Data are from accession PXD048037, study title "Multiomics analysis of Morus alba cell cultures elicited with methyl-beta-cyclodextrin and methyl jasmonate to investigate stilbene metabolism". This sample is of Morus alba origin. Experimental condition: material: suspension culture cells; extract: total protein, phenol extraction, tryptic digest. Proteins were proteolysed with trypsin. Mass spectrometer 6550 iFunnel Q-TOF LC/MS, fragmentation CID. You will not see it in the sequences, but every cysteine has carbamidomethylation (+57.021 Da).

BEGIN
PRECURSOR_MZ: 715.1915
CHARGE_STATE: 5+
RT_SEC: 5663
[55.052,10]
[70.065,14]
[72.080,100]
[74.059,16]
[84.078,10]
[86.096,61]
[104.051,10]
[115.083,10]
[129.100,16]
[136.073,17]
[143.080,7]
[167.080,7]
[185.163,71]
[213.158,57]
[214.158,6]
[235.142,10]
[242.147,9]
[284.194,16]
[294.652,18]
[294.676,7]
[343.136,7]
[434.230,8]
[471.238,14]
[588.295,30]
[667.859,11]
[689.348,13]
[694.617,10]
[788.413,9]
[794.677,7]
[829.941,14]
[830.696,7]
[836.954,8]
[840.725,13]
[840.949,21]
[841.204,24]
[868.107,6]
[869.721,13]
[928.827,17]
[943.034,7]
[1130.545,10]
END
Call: VLAAVYK[+43.0058]ALNDHHVLLEGTLLKPNMVTPGSEAK (0.25); or VLAAVYKALNDHHVLLEGTLLK[+43.0058]PNMVTPGSEAK (0.05); or another sequence or form (0.70)
Interpreted peaks (first sequence):
* 70.065 = imm(P)
* 72.080 = imm(V)
* 74.059 = y1++
* 86.096 = imm(L/I)
* 104.051 = imm(M)
* 129.100 = y1-H2O
* 136.073 = imm(Y)
* 143.080 = AA internal
* 185.163 = a2
* 213.158 = b2
* 242.147 = AAV internal
* 284.194 = b3
* 294.652 = y6++
* 434.230 = y4
* 471.238 = KPNM internal
* 588.295 = y6
* 689.348 = y7
* 788.413 = y8
* 928.827 = y26+++
* 1130.545 = y11